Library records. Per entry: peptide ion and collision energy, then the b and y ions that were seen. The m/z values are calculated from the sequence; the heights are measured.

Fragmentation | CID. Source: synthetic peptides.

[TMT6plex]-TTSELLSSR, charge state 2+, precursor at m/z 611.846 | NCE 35
1. 175.119,16 (y1)
2. 262.151,6 (y2)
3. 288.179,4 (y5^2+)
4. 331.218,25 (b1)
5. 349.183,13 (y3)
6. 396.217,2 (y7^2+)
7. 432.266,10 (b2)
8. 446.740,3 (y8^2+)
9. 462.267,14 (y4)
10. 519.298,12 (b3)
11. 575.351,100 (y5)
12. 648.340,100 (b4)
13. 704.394,12 (y6)
14. 761.424,74 (b5)
15. 791.426,23 (y7)
16. 874.508,99 (b6)
17. 892.473,59 (y8)
18. 961.540,33 (b7)
19. 1048.572,38 (b8)

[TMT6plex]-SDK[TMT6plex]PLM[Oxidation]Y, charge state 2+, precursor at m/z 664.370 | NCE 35
1. 317.202,5 (b1)
2. 329.117,4 (y2)
3. 432.229,100 (b2)
4. 443.774,3 (b4^2+)
5. 500.316,35 (b5^2+)
6. 539.253,9 (y4)
7. 573.833,55 (b6^2+)
8. 789.487,20 (b3)
9. 896.511,59 (y5)
10. 999.624,4 (b5)
11. 1011.538,3 (y6)

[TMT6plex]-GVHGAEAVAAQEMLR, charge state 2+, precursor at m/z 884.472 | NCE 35
1. 287.192,20 (b1)
2. 288.203,4 (y2)
3. 386.260,32 (b2)
4. 419.243,17 (y3)
5. 426.232,18 (b7^2+)
6. 475.766,13 (b8^2+)
7. 494.766,1 (y9^2+)
8. 511.285,20 (b9^2+)
9. 523.319,39 (b3)
10. 546.804,11 (b10^2+)
11. 548.286,7 (y4)
12. 580.340,25 (b4)
13. 610.833,11 (b11^2+)
14. 623.316,10 (y12^2+)
15. 651.378,20 (b5)
16. 675.354,35 (b12^2+)
17. 676.345,11 (y5)
18. 691.846,11 (y13^2+)
19. 740.874,11 (b13^2+)
20. 747.382,19 (y6)
21. 780.420,46 (b6)
22. 797.416,8 (b14^2+)
23. 818.419,49 (y7)
24. 851.457,97 (b7)
25. 917.487,23 (y8)
26. 950.526,44 (b8)
27. 988.524,54 (y9)
28. 1021.563,28 (b9)
29. 1092.600,23 (b10)
30. 1117.567,35 (y10)
31. 1188.604,31 (y11)
32. 1220.658,7 (b11)
33. 1245.626,100 (y12)
34. 1349.701,16 (b12)
35. 1382.685,79 (y13)
36. 1480.742,7 (b13)
37. 1481.753,12 (y14)
38. 1593.826,13 (b14)

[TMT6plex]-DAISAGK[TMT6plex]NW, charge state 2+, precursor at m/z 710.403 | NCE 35
1. 345.197,57 (b1)
2. 416.234,60 (b2)
3. 502.790,3 (y7^2+)
4. 529.318,62 (b3)
5. 551.337,55 (b7^2+)
6. 608.359,96 (b8^2+)
7. 616.350,39 (b4)
8. 676.398,10 (y3)
9. 687.387,62 (b5)
10. 733.419,38 (y4)
11. 744.409,9 (b6)
12. 804.457,34 (y5)
13. 891.489,100 (y6)
14. 1004.573,30 (y7)
15. 1075.610,44 (y8)
16. 1101.667,2 (b7)

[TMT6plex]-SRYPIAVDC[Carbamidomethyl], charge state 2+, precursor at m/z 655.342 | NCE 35
1. 294.075,4 (y2)
2. 423.755,4 (b5^2+)
3. 459.274,9 (b6^2+)
4. 473.303,2 (b2)
5. 497.245,3 (y8^2+)
6. 508.808,11 (b7^2+)
7. 566.322,100 (b8^2+)
8. 577.265,2 (y5)
9. 636.367,2 (b3)
10. 674.318,2 (y6)
11. 837.381,1 (y7)
12. 846.503,2 (b5)
13. 917.541,5 (b6)
14. 1016.609,5 (b7)
15. 1131.636,3 (b8)

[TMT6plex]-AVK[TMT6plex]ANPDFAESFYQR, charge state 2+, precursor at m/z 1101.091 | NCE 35
1. 400.276,2 (b2)
2. 577.850,3 (b7^2+)
3. 613.309,1 (y4)
4. 651.385,1 (b8^2+)
5. 700.341,13 (y5)
6. 751.424,2 (b10^2+)
7. 757.534,11 (b3)
8. 794.940,2 (b11^2+)
9. 828.571,8 (b4)
10. 829.384,3 (y6)
11. 868.475,3 (b12^2+)
12. 900.421,4 (y7)
13. 901.457,6 (y13^2+)
14. 942.614,19 (b5)
15. 950.991,8 (y14^2+)
16. 1014.036,5 (b14^2+)
17. 1039.666,4 (b6)
18. 1047.489,100 (y8)
19. 1154.693,42 (b7)
20. 1162.516,1 (y9)
21. 1259.569,15 (y10)
22. 1301.762,3 (b8)
23. 1372.799,2 (b9)
24. 1373.612,9 (y11)
25. 1444.649,9 (y12)
26. 1501.842,10 (b10)
27. 1588.874,1 (b11)
28. 1801.907,4 (y13)
29. 1899.005,1 (b13)
30. 1900.975,3 (y14)

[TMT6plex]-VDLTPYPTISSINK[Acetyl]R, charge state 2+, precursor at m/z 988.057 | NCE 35
1. 329.239,13 (b1)
2. 345.224,1 (y2)
3. 444.266,100 (b2)
4. 459.267,3 (y3)
5. 529.304,6 (y9^2+)
6. 557.350,44 (b3)
7. 572.352,3 (y4)
8. 658.397,68 (b4)
9. 659.383,46 (y5)
10. 709.886,1 (y12^2+)
11. 746.416,13 (y6)
12. 755.450,2 (b5)
13. 859.500,5 (y7)
14. 901.001,2 (b14^2+)
15. 918.513,22 (b6)
16. 960.547,5 (y8)
17. 1057.600,31 (y9)
18. 1116.614,2 (b8)
19. 1220.663,4 (y10)
20. 1229.698,4 (b9)
21. 1316.730,2 (b10)
22. 1317.716,76 (y11)
23. 1403.762,2 (b11)
24. 1418.764,12 (y12)
25. 1516.846,2 (b12)
26. 1531.848,13 (y13)
27. 1630.889,3 (b13)
28. 1646.875,4 (y14)
29. 1800.995,1 (b14)

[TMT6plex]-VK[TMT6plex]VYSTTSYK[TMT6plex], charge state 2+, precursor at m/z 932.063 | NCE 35
1. 329.239,14 (b1)
2. 376.276,58 (y1)
3. 458.253,2 (y6^2+)
4. 518.334,3 (b5^2+)
5. 539.339,34 (y2)
6. 568.858,4 (b6^2+)
7. 619.381,5 (b7^2+)
8. 626.371,38 (y3)
9. 686.497,94 (b2)
10. 727.419,28 (y4)
11. 744.429,15 (b9^2+)
12. 767.948,88 (y9^2+)
13. 785.565,62 (b3)
14. 828.466,40 (y5)
15. 915.498,69 (y6)
16. 948.628,37 (b4)
17. 1035.660,23 (b5)
18. 1078.562,100 (y7)
19. 1136.708,13 (b6)
20. 1177.630,67 (y8)
21. 1237.756,16 (b7)
22. 1324.788,17 (b8)
23. 1487.851,15 (b9)
24. 1534.888,37 (y9)

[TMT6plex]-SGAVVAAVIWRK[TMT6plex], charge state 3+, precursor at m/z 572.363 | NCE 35
1. 317.202,6 (b1)
2. 359.732,8 (y3^2+)
3. 374.224,4 (b2)
4. 376.276,100 (y1)
5. 416.274,7 (y4^2+)
6. 445.261,13 (b3)
7. 465.808,4 (y5^2+)
8. 501.327,12 (y6^2+)
9. 532.377,7 (y2)
10. 536.845,13 (y7^2+)
11. 544.329,44 (b4)
12. 586.379,13 (y8^2+)
13. 635.914,7 (y9^2+)
14. 643.398,31 (b5)
15. 670.406,43 (b11^2+)
16. 671.432,12 (y10^2+)
17. 699.943,25 (y11^2+)
18. 714.435,25 (b6)
19. 718.456,11 (y3)
20. 785.472,42 (b7)
21. 831.540,14 (y4)
22. 884.540,26 (b8)
23. 930.609,8 (y5)
24. 997.624,10 (b9)
25. 1001.646,10 (y6)
26. 1072.683,11 (y7)
27. 1171.751,5 (y8)
28. 1183.704,2 (b10)
29. 1270.820,1 (y9)

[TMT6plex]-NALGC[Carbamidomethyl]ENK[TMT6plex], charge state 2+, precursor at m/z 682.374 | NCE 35
1. 344.213,41 (b1)
2. 376.276,51 (y1)
3. 390.200,4 (y4^2+)
4. 415.250,57 (b2)
5. 418.710,4 (y5^2+)
6. 475.252,10 (y6^2+)
7. 490.319,51 (y2)
8. 510.771,12 (y7^2+)
9. 528.334,53 (b3)
10. 585.356,27 (b4)
11. 619.361,27 (y3)
12. 745.386,16 (b5)
13. 779.392,22 (y4)
14. 836.413,100 (y5)
15. 874.429,27 (b6)
16. 949.497,49 (y6)
17. 988.472,20 (b7)
18. 1020.535,41 (y7)

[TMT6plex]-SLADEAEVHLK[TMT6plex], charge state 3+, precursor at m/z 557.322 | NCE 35
1. 245.184,1 (y2^2+)
2. 313.713,63 (y3^2+)
3. 317.202,1 (b1)
4. 363.247,29 (y4^2+)
5. 376.276,53 (y1)
6. 427.768,6 (y5^2+)
7. 430.286,2 (b2)
8. 463.287,20 (y6^2+)
9. 489.360,100 (y2)
10. 501.323,5 (b3)
11. 527.808,28 (y7^2+)
12. 585.322,1 (y8^2+)
13. 591.304,56 (b9^2+)
14. 616.350,27 (b4)
15. 620.840,1 (y9^2+)
16. 626.419,52 (y3)
17. 647.846,20 (b10^2+)
18. 677.382,1 (y10^2+)
19. 725.487,7 (y4)
20. 745.393,27 (b5)
21. 816.430,13 (b6)
22. 854.530,2 (y5)
23. 945.473,56 (b7)
24. 1044.541,45 (b8)

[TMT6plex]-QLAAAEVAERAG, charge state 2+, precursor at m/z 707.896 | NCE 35
1. 303.178,15 (y3)
2. 358.229,50 (b1)
3. 471.313,32 (b2)
4. 472.743,12 (y10^2+)
5. 503.257,9 (y5)
6. 529.285,3 (y11^2+)
7. 542.350,56 (b3)
8. 602.326,41 (y6)
9. 613.387,82 (b4)
10. 634.862,85 (b10^2+)
11. 670.380,100 (b11^2+)
12. 684.424,24 (b5)
13. 731.368,9 (y7)
14. 802.405,21 (y8)
15. 813.467,65 (b6)
16. 873.442,32 (y9)
17. 912.535,29 (b7)
18. 944.480,47 (y10)
19. 983.572,35 (b8)
20. 1057.564,50 (y11)
21. 1112.615,21 (b9)

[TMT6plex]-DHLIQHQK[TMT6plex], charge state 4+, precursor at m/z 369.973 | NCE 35
1. 241.632,37 (b2^2+)
2. 252.671,18 (y2^2+)
3. 257.155,4 (y4^3+)
4. 294.850,6 (y5^3+)
5. 298.174,29 (b3^2+)
6. 321.200,27 (y3^2+)
7. 325.185,27 (b6^3+)
8. 332.545,41 (y6^3+)
9. 345.197,27 (b1)
10. 354.716,67 (b4^2+)
11. 376.276,100 (y1)
12. 378.231,12 (y7^3+)
13. 385.230,20 (y4^2+)
14. 418.745,25 (b5^2+)
15. 441.772,69 (y5^2+)
16. 482.256,65 (b2)
17. 487.274,65 (b6^2+)
18. 498.314,61 (y6^2+)
19. 504.334,25 (y2)
20. 551.304,2 (b7^2+)
21. 595.340,10 (b3)
22. 641.393,6 (y3)
23. 708.424,6 (b4)
24. 836.483,10 (b5)